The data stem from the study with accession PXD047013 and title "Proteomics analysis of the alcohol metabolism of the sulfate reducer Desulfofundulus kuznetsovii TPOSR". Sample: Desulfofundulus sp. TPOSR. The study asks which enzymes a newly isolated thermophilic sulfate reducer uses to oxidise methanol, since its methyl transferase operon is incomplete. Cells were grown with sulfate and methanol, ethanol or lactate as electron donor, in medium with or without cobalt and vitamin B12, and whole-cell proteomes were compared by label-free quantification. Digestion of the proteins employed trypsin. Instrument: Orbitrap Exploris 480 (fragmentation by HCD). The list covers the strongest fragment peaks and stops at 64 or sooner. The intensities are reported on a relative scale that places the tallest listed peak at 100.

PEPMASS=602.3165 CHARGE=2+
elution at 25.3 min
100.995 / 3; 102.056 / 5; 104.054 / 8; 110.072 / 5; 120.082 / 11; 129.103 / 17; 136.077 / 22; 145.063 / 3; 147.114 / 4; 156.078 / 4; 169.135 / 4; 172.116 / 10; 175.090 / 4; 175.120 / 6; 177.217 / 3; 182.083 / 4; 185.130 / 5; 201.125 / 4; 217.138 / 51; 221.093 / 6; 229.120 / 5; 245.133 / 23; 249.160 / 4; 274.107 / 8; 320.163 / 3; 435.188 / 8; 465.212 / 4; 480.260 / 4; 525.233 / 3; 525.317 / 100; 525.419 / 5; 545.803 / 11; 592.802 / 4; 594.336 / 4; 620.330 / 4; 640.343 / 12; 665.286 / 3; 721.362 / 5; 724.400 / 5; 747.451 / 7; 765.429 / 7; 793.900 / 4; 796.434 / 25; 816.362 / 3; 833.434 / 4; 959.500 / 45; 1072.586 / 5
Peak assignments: 175.120 -> y1 +R | 525.317 -> y5 | 640.343 -> y6 +D | 796.434 -> y8 +GV | 959.500 -> y9 +Y | 1072.586 -> y10 +L | 245.133 -> b2 +ML | 217.138 -> a2 | 221.093 -> int(YG) | 320.163 -> int(YGV) | 435.188 -> int(YGVD) | 104.054 -> immonium M | 136.077 -> immonium Y
Suggested sequence: MLYGVDPGPVR - very strong, 99%
PTMs: none | Calculated monoisotopic mass: 1202.6118 Da | Precursor mass error: +5.5 ppm | Share of listed intensity explained: 64% | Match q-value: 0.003 | Protein: Bifunctional phosphoglucose/phosphomannose isomerase (SAMN02745219_00584, A0A1M6C3N7) | Protein positions: 331-341 | Neutral mass: 1202.618 Da | Termini: one end was not made by the enzyme | Order taken from the database: G4-V5, P7-V10